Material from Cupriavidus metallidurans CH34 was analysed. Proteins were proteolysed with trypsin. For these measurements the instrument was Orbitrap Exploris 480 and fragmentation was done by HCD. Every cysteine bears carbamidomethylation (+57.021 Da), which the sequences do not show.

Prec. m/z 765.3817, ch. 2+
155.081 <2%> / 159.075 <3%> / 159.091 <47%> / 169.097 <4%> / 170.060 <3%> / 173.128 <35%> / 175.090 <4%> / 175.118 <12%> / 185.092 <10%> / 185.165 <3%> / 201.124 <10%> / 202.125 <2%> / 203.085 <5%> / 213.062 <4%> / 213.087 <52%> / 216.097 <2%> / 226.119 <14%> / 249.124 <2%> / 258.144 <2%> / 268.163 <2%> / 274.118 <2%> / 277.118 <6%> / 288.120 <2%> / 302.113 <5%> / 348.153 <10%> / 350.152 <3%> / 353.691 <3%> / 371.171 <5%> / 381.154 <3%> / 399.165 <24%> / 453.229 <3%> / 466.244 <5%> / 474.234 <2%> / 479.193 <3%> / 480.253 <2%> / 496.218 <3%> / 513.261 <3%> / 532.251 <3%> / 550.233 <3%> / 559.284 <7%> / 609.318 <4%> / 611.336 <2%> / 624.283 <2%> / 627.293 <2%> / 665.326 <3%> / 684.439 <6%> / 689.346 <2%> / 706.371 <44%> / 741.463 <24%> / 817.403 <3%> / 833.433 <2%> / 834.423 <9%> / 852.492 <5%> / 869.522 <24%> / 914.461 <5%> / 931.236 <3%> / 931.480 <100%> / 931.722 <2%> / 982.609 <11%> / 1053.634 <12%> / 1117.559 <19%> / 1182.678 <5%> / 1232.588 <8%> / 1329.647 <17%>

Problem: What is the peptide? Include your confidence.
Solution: TVPDWPQPGVMFR, near certain, 99%

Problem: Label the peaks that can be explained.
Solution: 931.48 [y8]; 213.09 [internal PD]; 159.09 [W immonium]; 706.37 [y6]; 173.13 [a2]; 399.17 [internal PDW]; 1117.56 [y9]; 1329.65 [y11]; 226.12 [internal PQ]; 175.12 [y1]; 201.12 [b2]; 185.09 [internal PD-28]; 834.42 [y7]; 1232.59 [y10]; 559.28 [y9^2]; 914.46 [y8-17]; 302.11 [internal DW]; 466.24 [y8^2]; 609.32 [y5]; 817.40 [y7-17]; 496.22 [internal PDWP]; 453.23 [y3]; 665.33 [y11^2]; 353.69 [y6^2]; 689.35 [y6-17]; 274.12 [internal DW-28]; 202.13 [b2 13C]; 155.08 [internal PG]

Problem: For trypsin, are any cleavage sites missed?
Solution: Count: 0.

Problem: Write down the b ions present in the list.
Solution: b2.